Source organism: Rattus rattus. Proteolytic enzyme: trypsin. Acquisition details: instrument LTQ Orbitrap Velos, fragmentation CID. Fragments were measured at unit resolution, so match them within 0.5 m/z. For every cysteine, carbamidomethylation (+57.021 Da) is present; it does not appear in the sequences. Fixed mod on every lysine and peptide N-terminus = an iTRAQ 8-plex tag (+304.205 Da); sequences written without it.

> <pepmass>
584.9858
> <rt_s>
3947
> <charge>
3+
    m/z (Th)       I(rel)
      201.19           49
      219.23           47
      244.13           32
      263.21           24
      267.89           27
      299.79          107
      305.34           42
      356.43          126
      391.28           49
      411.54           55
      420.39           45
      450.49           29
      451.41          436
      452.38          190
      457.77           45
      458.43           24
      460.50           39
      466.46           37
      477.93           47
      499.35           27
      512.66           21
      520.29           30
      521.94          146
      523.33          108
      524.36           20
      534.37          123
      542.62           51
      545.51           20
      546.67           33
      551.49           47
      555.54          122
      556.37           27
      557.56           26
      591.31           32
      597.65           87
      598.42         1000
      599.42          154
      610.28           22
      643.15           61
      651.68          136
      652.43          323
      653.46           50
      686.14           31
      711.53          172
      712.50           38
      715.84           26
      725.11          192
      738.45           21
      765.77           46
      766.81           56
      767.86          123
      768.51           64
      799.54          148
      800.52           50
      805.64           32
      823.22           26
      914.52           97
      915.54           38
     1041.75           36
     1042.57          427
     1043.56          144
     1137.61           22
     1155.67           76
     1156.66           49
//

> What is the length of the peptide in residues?
Residue count: 9.

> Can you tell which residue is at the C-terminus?
Lysine, i.e. K.

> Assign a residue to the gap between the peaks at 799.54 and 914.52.
Gap of 114.98 observed, consistent with residue mass 115.03 for aspartate (D).

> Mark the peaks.
mz,ion
598.42,y2
451.41,y1
1042.57,b6
652.43,b3
711.53,y3
599.42,y2 13C
799.54,b4
521.94,b6 2+
1043.56,b6 13C
651.68,y8 2+
356.43,y3 2+
523.33,b2
299.79,y2 2+
914.52,b5
1155.67,b7
653.46,b3 13C
800.52,b4 13C
391.28,b4-H2O 2+
1156.66,b7 13C
477.93,y5 2+
551.49,y6 2+
457.77,b5 2+
420.39,y4 2+
712.50,y3 13C
915.54,b5 13C
1137.61,b7-H2O
524.36,b2 13C

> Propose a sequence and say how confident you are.
FAEFDQIM(+15.99)K
Conf.: 0.99
Competing matches: none in contention